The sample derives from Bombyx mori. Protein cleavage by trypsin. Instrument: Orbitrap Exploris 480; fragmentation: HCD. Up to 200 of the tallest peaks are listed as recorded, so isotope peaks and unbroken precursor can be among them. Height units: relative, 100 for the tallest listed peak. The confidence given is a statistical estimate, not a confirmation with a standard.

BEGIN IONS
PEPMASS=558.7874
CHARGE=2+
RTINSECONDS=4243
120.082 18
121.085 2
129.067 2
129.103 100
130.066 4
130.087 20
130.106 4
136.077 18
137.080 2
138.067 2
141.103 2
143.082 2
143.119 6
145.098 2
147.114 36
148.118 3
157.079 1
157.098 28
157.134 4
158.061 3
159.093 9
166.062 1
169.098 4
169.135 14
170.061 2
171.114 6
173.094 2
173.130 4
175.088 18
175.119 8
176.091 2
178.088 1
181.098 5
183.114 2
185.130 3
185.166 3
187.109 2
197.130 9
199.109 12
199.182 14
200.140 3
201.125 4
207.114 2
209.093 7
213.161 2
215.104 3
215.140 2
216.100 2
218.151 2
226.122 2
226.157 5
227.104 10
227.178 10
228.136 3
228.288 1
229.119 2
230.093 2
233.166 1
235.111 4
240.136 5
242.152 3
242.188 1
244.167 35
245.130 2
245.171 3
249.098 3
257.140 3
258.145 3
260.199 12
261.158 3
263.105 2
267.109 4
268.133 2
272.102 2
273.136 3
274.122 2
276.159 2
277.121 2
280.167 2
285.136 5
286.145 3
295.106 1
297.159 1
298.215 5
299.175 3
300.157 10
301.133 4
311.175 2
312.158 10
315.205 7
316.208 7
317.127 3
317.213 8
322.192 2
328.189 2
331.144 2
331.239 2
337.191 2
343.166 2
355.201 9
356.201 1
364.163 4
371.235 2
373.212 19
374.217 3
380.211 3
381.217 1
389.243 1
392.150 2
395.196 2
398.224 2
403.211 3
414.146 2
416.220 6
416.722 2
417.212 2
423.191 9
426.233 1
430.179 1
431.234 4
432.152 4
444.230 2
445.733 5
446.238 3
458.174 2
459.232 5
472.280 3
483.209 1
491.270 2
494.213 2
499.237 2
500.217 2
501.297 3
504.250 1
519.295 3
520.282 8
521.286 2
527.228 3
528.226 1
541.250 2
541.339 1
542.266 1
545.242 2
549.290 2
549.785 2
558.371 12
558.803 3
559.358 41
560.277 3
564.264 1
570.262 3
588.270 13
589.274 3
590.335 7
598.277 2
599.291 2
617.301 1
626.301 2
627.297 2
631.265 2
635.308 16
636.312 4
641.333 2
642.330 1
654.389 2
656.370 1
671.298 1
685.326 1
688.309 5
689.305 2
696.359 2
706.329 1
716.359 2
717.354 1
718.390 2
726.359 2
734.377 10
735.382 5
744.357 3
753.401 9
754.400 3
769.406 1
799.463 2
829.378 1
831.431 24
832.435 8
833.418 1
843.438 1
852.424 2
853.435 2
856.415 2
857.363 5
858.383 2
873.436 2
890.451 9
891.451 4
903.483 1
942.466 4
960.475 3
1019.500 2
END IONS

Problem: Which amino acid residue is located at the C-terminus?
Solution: Lysine, written K.

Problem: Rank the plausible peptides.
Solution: GVEPVDFEPK
ID confidence: almost certain, 99%

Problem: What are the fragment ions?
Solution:
129.10: a2
147.11: y1
244.17: y2
157.10: b2
831.43: y7
130.09: y1-NH3
373.21: y3
120.08: imm F
635.31: y5
169.14: int. PV-CO
588.27: int. PVDFE
199.11: int. EP-CO
227.10: int. EP
312.16: int. PVD
734.38: y6
355.20: y3-H2O
197.13: int. PV
520.28: y4
832.44: y7 isotope
209.09: int. EP-H2O
416.22: y7++
226.16: y2-H2O
735.38: y6 isotope
201.13: int. VE-CO
942.47: y8-H2O
235.11: int. DF-CO
130.11: a2 isotope
636.31: y5 isotope
589.27: int. PVDFE isotope
374.22: y3 isotope
744.36: b7
960.48: y8
245.17: y2 isotope
286.15: b3
148.12: y1 isotope
215.10: int. VD
263.11: int. DF
229.12: int. VE
392.15: int. DFE
549.79: parent-H2O++
521.29: y4 isotope
416.72: y7++ isotope
277.12: int. FE
121.09: imm F isotope
187.11: int. VD-CO
268.13: b3-H2O
717.35: y6-NH3
685.33: int. PVDFEP
617.30: y5-H2O

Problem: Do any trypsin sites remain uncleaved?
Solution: No, none.

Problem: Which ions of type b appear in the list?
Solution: b2, b3 and b7.

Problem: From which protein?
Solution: Uncharacterized protein (101736170, A0A8R1WL11), residues 104 to 113.

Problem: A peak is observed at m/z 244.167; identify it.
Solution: For m/z 244.167, the assignment is y2: the last 2 residues (PK), charge 1+.